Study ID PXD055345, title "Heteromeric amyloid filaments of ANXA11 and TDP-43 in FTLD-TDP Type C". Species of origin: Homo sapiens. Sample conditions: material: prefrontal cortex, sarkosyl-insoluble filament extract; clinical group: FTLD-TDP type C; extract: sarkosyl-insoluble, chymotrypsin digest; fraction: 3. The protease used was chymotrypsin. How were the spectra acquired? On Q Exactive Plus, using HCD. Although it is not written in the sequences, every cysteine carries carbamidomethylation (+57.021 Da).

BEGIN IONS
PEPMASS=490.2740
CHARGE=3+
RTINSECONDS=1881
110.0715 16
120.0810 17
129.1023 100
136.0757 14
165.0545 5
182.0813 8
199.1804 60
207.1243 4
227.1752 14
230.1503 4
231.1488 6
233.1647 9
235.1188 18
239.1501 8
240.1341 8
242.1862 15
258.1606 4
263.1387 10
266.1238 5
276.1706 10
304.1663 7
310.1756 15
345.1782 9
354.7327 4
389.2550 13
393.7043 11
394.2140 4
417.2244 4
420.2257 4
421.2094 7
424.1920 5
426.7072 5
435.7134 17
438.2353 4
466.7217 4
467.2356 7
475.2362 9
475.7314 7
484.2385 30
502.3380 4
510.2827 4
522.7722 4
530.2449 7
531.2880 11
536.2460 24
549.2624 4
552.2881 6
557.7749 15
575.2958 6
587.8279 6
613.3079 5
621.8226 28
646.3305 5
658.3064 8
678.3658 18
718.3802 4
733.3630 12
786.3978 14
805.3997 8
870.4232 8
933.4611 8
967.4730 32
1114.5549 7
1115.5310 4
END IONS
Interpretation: ILKFPHSAHQKY
How sure: firm
Monoisotopic mass: 1467.7987 Da
Mass error: +1.0 ppm
Intensity explained: 60%
Bonds covered: 11 of 11
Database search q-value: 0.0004
Protein's organism: Homo sapiens
Precursor neutral mass: 1467.800 Da
Peak assignments: 182.08 y1 | 310.18 y2 | 438.24 y3 | 575.30 y4 | 646.33 y5 | 733.36 y6 | 870.42 y7 | 435.71 y7++ | 967.47 y8 | 484.24 y8++ | 557.77 y9++ | 621.82 y10++ | 678.37 y11++ | 227.18 b2 | 502.34 b4 | 420.23 y3-H2O | 421.21 y3-NH3 | 426.71 y7-H2O++ | 475.24 y8-H2O++ | 475.73 y8-NH3++ | 549.26 y9-NH3++ | 613.31 y10-NH3++ | 199.18 a2 | 207.12 internal PH-CO | 235.12 internal PH | 242.19 internal LK | 266.12 internal HQ | 276.17 internal KF | 389.26 internal LKF | 424.19 internal SAHQ | 510.28 internal KFPH | 530.24 internal PHSAH | 658.31 internal PHSAHQ | 110.07 Imm-H | 120.08 Imm-F | 136.08 Imm-Y